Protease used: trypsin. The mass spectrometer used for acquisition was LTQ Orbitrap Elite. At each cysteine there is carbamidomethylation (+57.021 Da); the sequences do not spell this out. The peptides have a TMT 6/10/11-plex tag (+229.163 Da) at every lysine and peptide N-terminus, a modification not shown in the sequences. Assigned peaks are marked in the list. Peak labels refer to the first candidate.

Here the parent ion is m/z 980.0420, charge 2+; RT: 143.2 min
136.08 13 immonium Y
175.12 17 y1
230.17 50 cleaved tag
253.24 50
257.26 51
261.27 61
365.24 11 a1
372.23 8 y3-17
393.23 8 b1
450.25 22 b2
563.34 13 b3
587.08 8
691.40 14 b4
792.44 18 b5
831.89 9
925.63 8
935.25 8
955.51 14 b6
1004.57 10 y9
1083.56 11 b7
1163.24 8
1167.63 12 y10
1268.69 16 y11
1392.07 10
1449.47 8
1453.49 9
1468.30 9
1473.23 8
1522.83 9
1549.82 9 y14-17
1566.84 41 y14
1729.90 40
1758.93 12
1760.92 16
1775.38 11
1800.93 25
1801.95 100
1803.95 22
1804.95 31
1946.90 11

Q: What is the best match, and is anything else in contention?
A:
1. YGLQTYQTTATILTR (prob. 99%)

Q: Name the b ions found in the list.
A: b1, b2, b3, b4, b5, b6 and b7.

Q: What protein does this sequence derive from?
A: Transglutaminase-like domain-containing protein (MGAL_10B086807, A0A8B6H439), residues 984 to 998.